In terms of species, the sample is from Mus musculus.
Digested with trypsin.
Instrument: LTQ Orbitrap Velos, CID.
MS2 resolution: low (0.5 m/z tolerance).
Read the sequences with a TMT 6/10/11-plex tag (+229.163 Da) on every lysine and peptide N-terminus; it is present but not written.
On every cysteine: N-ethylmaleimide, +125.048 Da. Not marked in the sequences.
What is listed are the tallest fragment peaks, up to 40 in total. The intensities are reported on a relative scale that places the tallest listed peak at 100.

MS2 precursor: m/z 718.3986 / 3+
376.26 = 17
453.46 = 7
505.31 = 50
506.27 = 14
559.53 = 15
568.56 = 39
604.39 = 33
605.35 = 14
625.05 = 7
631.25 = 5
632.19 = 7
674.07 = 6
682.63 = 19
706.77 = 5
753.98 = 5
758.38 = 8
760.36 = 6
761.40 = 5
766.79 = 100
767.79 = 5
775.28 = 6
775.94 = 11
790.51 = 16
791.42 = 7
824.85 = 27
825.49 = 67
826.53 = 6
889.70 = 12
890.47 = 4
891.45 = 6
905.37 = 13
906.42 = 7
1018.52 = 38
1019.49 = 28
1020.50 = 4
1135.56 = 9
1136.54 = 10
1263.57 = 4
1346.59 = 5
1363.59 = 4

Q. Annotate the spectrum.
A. [(376.26, "y1 +K"), (505.31, "y2 +E"), (604.39, "y3 +V"), (790.51, "y4 +W"), (891.45, "y5 +T"), (1135.56, "y7 +PF"), (568.56, "y7++"), (625.05, "y8++ +L"), (758.38, "b5"), (905.37, "b6 +F"), (1018.52, "b7 +L"), (1363.59, "b10 +PFT"), (682.63, "b10++"), (775.28, "b11++ +W"), (824.85, "b12++ +V"), (559.53, "y7-H2O++"), (1346.59, "b10-NH3"), (889.70, "b13++ or y13-NH3++"), (506.27, "y2 isotope"), (605.35, "y3 isotope"), (791.42, "y4 isotope"), (906.42, "b6 isotope"), (1019.49, "b7 isotope")]

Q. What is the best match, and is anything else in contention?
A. EGNEVFLPFTWVEK
Confidence in the match: very strong, 99%

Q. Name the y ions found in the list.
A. y1, y2, y3, y4, y5, y7 and y8.